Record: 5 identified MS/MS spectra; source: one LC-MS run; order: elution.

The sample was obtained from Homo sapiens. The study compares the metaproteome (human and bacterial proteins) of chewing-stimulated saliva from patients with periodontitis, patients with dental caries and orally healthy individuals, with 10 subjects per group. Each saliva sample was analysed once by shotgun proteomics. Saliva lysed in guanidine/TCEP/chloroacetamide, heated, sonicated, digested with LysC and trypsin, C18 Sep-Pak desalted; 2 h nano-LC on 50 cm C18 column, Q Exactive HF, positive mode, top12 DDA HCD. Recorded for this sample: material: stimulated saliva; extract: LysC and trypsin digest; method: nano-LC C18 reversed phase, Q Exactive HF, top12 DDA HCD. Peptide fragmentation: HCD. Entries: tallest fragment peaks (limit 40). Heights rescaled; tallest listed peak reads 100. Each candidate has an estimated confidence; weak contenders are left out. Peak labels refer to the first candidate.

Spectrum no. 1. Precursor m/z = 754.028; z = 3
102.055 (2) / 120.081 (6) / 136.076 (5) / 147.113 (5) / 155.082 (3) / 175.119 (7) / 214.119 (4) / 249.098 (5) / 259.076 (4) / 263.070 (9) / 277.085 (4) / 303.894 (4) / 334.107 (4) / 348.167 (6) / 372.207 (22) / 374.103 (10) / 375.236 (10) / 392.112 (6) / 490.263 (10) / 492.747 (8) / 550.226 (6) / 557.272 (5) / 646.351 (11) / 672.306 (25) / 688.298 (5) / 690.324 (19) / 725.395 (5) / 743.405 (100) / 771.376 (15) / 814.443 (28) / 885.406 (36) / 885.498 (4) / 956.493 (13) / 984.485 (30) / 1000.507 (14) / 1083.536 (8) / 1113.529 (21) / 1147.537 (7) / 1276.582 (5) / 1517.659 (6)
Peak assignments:
175.119 → y1 +R
375.236 → y3 +LS
490.263 → y4 +D
646.351 → y6 +GV
743.405 → y7 +P
372.207 → y7^2
814.443 → y8 +A
1000.507 → y10 +DA
1147.537 → y11 +M(+15.99)
1276.582 → y12 +E
672.306 → b7
771.376 → b8 +V
984.485 → b10 +NV
492.747 → b10^2
1113.529 → b11 +E
688.298 → b13^2 +M(+15.99)D
1517.659 → b15 +AA
725.395 → y7-H2O
1083.536 → y11-CH4SO
956.493 → a10
155.082 → PG internal
214.119 → VN internal
259.076 → EM(+15.99)-H2O internal
263.070 → M(+15.99)D internal
277.085 → EM(+15.99) internal
334.107 → M(+15.99)DA internal
374.103 → EM(+15.99)D-H2O internal
392.112 → EM(+15.99)D internal
102.055 → imm E
Rank 1: RGQTGGDVNVEM(+15.99)DAAPGVDLSR (firm, 99%)
Theoretical neutral mass: 2259.0550 Da
Measured neutral mass: 2259.062 Da

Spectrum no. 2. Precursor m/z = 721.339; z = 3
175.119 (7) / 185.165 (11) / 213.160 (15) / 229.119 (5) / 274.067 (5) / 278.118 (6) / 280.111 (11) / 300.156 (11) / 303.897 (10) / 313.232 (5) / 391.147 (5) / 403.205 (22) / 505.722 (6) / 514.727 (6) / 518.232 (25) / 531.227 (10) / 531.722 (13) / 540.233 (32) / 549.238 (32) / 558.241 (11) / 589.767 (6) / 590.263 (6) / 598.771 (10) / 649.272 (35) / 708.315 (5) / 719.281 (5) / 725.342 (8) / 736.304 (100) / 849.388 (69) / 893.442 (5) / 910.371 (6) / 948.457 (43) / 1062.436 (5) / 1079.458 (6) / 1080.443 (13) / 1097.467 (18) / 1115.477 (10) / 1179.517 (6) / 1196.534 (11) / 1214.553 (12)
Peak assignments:
175.119 → y1 +R
403.205 → y3 +NN
518.232 → y4 +D
649.272 → y5 +M
736.304 → y6 +S
849.388 → y7 +L
948.457 → y8 +V
725.342 → b6
514.727 → b9^2 +SDT
1115.477 → b10 +S
558.241 → b10^2
1214.553 → b11 +V
719.281 → y6-NH3
708.315 → b6-NH3
910.371 → b8-NH3
505.722 → b9-H2O^2
1097.467 → b10-H2O
549.238 → b10-H2O^2
1196.534 → b11-H2O
598.771 → b11-H2O^2
185.165 → VL-CO internal
213.160 → VL internal
391.147 → SDTS internal
Rank 1: QMQSHISDTSVVLSMDNNR (firm, 99%)
Theoretical neutral mass: 2160.9892 Da
Measured neutral mass: 2160.995 Da

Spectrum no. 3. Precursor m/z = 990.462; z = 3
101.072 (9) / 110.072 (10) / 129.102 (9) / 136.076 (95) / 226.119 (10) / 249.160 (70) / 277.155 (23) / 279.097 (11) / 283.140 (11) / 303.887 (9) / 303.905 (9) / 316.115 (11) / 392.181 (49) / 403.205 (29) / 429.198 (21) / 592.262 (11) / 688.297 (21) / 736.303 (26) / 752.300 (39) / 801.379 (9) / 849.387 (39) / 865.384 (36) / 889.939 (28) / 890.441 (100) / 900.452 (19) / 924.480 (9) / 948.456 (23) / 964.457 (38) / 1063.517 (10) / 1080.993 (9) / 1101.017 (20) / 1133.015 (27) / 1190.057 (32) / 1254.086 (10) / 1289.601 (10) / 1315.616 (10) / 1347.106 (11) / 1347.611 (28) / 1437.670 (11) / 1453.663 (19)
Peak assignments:
403.205 → y3 +NNR
752.300 → y6 +SM(+15.99)D
865.384 → y7 +L
964.457 → y8 +V
1063.517 → y9 +V
1453.663 → y13
1133.015 → y20^2
1254.086 → y22^2 +EL
1289.601 → y23^2 +A
1347.106 → y24^2 +D
277.155 → b2 +LY
392.181 → b3 +D
592.262 → b5 +AE
688.297 → y6-CH4SO
900.452 → y8-CH4SO
1080.993 → y19-NH3^2
1101.017 → b20-NH3^2
249.160 → a2
279.097 → YD internal
316.115 → DAE internal
429.198 → DAEL internal
101.072 → imm Q
110.072 → imm H
136.076 → imm Y
1347.611 → y24^2+i
Rank 1: LYDAELSQMQSHISDTSVVLSM(+15.99)DNNR (good, 90%)
Theoretical neutral mass: 2968.3543 Da
Measured neutral mass: 2968.364 Da

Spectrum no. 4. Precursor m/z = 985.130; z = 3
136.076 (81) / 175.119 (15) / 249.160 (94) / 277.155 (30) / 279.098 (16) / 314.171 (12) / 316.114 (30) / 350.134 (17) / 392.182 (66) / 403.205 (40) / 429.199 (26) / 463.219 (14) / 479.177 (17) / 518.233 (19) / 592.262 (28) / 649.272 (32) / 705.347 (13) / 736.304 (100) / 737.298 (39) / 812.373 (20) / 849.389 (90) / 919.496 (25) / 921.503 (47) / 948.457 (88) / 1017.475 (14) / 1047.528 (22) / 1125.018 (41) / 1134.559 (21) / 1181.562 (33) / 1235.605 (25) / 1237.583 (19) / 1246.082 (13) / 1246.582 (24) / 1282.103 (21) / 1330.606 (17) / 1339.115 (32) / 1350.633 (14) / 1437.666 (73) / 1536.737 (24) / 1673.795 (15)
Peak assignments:
175.119 → y1 +R
403.205 → y3 +NN
518.233 → y4 +D
649.272 → y5 +M
736.304 → y6 +S
849.389 → y7 +L
948.457 → y8 +V
1047.528 → y9 +V
1134.559 → y10 +S
1235.605 → y11 +T
1350.633 → y12 +D
1437.666 → y13 +S
1536.737 → y14 +V
1673.795 → y15 +H
1017.475 → y18^2 +MQT
1125.018 → y20^2 +SQ
1181.562 → y21^2 +L
1246.082 → y22^2 +E
1339.115 → y24^2 +DA
277.155 → b2 +LY
392.182 → b3 +D
463.219 → b4 +A
592.262 → b5 +E
705.347 → b6 +L
1330.606 → y24-NH3^2
249.160 → a2
279.098 → YD internal
314.171 → AEL internal
316.114 → DAE internal
350.134 → YDA internal
429.199 → DAEL internal
479.177 → YDAE internal
136.076 → imm Y
1246.582 → y22^2+i
Rank 1: LYDAELSQMQTHVSDTSVVLSMDNNR (firm, 99%)
Theoretical neutral mass: 2952.3593 Da
Measured neutral mass: 2952.368 Da

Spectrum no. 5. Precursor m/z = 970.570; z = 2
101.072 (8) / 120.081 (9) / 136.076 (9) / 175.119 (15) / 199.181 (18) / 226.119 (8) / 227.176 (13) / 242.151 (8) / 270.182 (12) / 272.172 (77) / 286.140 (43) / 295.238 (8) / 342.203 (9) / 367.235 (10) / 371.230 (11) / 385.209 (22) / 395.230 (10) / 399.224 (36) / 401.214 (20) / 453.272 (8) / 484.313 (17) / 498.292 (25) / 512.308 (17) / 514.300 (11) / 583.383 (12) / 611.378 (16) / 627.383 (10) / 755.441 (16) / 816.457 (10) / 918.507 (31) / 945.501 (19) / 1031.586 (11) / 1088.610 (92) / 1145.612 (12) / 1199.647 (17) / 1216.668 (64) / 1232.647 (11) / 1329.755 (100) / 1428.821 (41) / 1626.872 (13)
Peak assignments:
175.119 → y1 +R
272.172 → y2 +P
401.214 → y3 +E
514.300 → y4 +L
627.383 → y5 +L
755.441 → y6 +Q
918.507 → y7 +Y
1031.586 → y8 +L
1088.610 → y9 +G
1216.668 → y10 +Q
1329.755 → y11 +L
1428.821 → y12 +V
227.176 → b2 +LL
342.203 → b3 +D
399.224 → b4 +G
512.308 → b5 +L
611.378 → b6 +V
1199.647 → y10-NH3
199.181 → a2
371.230 → a4
484.313 → a5
583.383 → a6
242.151 → LQ internal
270.182 → GLV internal
286.140 → LDG internal
385.209 → DGLV internal
453.272 → LLEP internal
101.072 → imm Q
136.076 → imm Y
Rank 1: LLDGLVLQGLYQLLEPR (firm, 99%)
Theoretical neutral mass: 1939.1142 Da
Measured neutral mass: 1939.125 Da